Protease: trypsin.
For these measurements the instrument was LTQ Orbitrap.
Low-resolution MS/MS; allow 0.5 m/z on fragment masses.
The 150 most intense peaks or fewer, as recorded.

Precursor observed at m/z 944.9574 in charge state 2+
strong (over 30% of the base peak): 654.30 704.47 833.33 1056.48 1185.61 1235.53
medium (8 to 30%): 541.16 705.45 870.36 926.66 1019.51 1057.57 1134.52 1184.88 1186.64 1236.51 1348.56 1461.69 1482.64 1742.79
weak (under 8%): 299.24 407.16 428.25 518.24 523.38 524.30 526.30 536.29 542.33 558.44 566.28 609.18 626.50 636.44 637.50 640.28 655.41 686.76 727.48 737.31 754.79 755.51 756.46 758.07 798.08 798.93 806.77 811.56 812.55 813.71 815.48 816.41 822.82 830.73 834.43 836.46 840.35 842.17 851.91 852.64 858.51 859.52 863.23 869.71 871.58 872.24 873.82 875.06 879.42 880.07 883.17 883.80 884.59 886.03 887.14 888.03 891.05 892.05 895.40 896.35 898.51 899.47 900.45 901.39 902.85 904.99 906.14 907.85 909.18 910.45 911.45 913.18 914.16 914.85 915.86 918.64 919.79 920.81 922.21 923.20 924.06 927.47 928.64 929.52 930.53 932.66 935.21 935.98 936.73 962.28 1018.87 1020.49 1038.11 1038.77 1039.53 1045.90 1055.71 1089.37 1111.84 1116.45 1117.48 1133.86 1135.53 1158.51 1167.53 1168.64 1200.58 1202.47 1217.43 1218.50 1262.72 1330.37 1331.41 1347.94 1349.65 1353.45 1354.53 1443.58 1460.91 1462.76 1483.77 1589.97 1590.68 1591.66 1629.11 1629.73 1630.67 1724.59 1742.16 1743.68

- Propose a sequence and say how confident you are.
  AQVEIITDGEEPAEM[Oxidation]IQ
Est. probability: 0.99
Alternatives: none

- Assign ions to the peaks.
  y3 407.16
b4 428.25
b5-H2O 523.38
y4 536.29
b5 541.16
b5 iso1 542.33
b6 654.30
b6 iso1 655.41
y6 704.47
y6 iso1 705.45
b7 755.51
b7 iso1 756.46
y7 833.33
y7 iso1 834.43
b8 870.36
b9 927.47
b9 iso1 928.64
p-H2O++ 935.98
y9 1019.51
y9 iso1 1020.49
b10 1056.48
b10 iso1 1057.57
y10 1134.52
y10 iso1 1135.53
b11-H2O 1167.53
b11-H2O iso1 1168.64
b11 1185.61
b11 iso1 1186.64
y11-H2O 1217.43
y11 1235.53
y11 iso1 1236.51
y12 1348.56
y12 iso1 1349.65
y13 1461.69
y13 iso1 1462.76
b14 1482.64
b14 iso1 1483.77
y14 1590.68
y14 iso1 1591.66
b15 1629.73
b15 iso1 1630.67
b16 1742.79
b16 iso1 1743.68

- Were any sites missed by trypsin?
  Missed sites: 0.